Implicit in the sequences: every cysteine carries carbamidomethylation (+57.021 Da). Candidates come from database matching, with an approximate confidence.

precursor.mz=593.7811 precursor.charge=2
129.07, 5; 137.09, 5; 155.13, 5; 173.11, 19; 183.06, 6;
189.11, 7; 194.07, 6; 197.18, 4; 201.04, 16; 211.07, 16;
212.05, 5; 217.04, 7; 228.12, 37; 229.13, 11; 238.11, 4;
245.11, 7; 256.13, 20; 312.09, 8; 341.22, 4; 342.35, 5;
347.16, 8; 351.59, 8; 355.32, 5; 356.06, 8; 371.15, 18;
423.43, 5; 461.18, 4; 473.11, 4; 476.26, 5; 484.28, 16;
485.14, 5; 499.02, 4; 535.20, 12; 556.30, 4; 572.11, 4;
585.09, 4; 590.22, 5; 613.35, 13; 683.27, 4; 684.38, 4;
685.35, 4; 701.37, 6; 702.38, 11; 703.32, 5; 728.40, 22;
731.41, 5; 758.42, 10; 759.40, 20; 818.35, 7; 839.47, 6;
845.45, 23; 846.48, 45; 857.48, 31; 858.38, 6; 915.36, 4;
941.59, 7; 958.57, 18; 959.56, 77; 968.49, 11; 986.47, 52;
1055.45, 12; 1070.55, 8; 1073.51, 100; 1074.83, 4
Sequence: ISEEDELDTK(+8)
Certainty: near certain, 99%
Theoretical neutral mass: 1185.5492 Da
Mass error: -1.3 ppm
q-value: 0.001
Protein: Astrocytic phosphoprotein PEA-15 (PEA15, Q15121)
Precursor neutral mass: 1185.548 Da
Stretches of unproven order: none
Fragment assignments:
155.13,y1
256.13,y2
371.15,y3
484.28,y4
613.35,y5
728.40,y6
857.48,y7
986.47,y8
1073.51,y9
201.04,b2
703.32,b6
137.09,y1-H2O
238.11,y2-H2O
839.47,y7-H2O
968.49,y8-H2O
1055.45,y9-H2O
183.06,b2-H2O
312.09,b3-H2O
556.30,b5-H2O
685.35,b6-H2O
173.11,a2
485.14,y4 isotope
858.38,y7 isotope

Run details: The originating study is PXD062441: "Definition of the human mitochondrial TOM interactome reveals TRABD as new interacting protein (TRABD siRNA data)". The origin of the sample is Homo sapiens. Protein digestion was performed with trypsin. Fragmentation was carried out by HCD, with Orbitrap Ascend as the instrument. Fragment m/z values are accurate only to about 0.5.